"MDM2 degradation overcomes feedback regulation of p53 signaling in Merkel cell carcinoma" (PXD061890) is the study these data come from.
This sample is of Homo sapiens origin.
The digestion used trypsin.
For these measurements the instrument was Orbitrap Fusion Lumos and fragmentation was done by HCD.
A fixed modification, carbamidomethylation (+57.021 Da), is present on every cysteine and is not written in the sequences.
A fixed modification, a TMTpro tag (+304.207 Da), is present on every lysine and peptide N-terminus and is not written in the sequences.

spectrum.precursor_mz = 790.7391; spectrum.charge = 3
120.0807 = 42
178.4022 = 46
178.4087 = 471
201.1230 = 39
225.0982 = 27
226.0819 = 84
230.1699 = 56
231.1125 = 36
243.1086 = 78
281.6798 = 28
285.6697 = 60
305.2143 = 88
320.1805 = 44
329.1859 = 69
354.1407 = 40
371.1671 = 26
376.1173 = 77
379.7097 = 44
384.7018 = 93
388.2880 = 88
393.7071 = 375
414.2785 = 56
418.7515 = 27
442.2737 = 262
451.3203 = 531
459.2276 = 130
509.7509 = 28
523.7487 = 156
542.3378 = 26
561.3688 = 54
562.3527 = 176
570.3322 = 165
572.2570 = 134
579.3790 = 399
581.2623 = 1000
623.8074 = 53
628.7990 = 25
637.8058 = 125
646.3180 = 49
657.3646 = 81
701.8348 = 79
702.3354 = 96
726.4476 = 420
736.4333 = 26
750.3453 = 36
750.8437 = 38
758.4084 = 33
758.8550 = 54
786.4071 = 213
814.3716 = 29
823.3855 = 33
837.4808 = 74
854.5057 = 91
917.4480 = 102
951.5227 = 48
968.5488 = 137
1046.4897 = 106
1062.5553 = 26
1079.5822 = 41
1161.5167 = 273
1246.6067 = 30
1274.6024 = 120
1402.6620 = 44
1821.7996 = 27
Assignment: HQSEMEDLQNQFQK
Probability: 0.99
Runners-up: n/a
Mods: only the fixed ones | Formula: C89[13C]14H162N24[15N]4O33S | Mass error: +1.0 ppm | Intensity explained: 84% | Protein match: Pericentrin (PCNT, O95613) | Neutral mass: 2369.195 Da | Order not fixed by the main ion series: none
Annotation:
imm F: 120.0807
int(QN): 243.1086
y2-NH3(2+): 281.6798
b2(2+): 285.6697
cleaved tag: 305.2143
b3-H2O(2+): 320.1805
b3(2+): 329.1859
int(QNQ): 371.1671
int(MED): 376.1173
b4-H2O(2+): 384.7018
b4(2+): 393.7071
a1: 414.2785
b1: 442.2737
y1: 451.3203
b5(2+): 459.2276
b6(2+): 523.7487
a2: 542.3378
y2-H2O: 561.3688
y2-NH3: 562.3527
b2: 570.3322
b7-H2O(2+): 572.2570
y2: 579.3790
b7(2+): 581.2623
b8-H2O(2+): 628.7990
b8(2+): 637.8058
b3: 657.3646
b9(2+): 701.8348
b9(2+) M+1: 702.3354
y3: 726.4476
b10-NH3(2+): 750.3453
b10-NH3(2+) M+1: 750.8437
a4: 758.4084
b10(2+): 758.8550
b4: 786.4071
b11-NH3(2+): 814.3716
y4-NH3: 837.4808
y4: 854.5057
b5: 917.4480
y5-NH3: 951.5227
y5: 968.5488
b6: 1046.4897
y6-NH3: 1079.5822
b7: 1161.5167
a8: 1246.6067
b8: 1274.6024
b9: 1402.6620